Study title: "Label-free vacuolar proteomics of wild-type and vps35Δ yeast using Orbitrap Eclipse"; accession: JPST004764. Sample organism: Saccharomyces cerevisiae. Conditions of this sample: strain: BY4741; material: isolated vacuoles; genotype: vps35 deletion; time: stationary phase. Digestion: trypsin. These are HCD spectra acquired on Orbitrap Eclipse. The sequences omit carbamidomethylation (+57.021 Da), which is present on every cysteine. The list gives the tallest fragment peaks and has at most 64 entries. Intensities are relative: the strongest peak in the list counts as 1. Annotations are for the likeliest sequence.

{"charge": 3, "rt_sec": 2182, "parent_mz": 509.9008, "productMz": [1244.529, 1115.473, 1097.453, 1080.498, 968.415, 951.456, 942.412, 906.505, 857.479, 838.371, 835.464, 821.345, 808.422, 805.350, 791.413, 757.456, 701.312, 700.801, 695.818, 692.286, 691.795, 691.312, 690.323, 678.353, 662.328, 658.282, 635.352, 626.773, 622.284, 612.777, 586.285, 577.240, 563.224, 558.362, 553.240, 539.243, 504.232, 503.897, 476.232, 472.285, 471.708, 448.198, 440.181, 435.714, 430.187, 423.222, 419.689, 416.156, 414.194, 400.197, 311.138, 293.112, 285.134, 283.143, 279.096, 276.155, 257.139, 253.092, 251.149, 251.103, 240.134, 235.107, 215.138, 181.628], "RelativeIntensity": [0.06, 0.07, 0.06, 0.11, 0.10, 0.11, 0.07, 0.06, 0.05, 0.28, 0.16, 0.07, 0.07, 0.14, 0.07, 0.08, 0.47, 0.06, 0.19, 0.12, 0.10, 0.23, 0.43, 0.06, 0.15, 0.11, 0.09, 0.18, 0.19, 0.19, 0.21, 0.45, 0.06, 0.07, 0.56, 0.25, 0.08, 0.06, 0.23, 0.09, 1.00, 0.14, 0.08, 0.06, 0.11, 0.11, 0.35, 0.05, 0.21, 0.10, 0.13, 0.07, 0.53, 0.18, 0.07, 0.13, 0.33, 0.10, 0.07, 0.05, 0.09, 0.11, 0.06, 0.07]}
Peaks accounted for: 251.103 internal DY-CO, 251.149 internal LH, 253.092 internal HD, 257.139 a2, 276.155 y2, 279.096 internal DY, 283.143 internal FY-CO, 285.134 b2, 293.112 internal YE, 311.138 internal FY, 414.194 b6²⁺, 416.156 internal HDY, 419.689 y6²⁺, 423.222 y3, 430.187 b3-H2O, 440.181 internal FYE, 448.198 b3, 471.708 b7²⁺, 476.232 y7²⁺, 503.897 p-H2O³⁺, 504.232 p-H2O³⁺ iso1, 553.240 b8²⁺, 563.224 internal HDYF, 577.240 b4, 586.285 y4, 622.284 y9²⁺, 626.773 b9²⁺, 662.328 a5, 690.323 b5, 695.818 y10²⁺, 701.312 y5, 821.345 y6-NH3, 838.371 y6, 942.412 b7, 951.456 y7, 1080.498 y8
First choice: HFYELHDYFEK (99%)
Mods: none
Calculated monoisotopic mass: 1526.6830 Da
Error: -1.6 ppm
Share of listed intensity explained: 73%
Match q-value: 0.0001
Source protein: Carboxypeptidase S (CPS1, P27614)
Precursor neutral mass: 1526.681 Da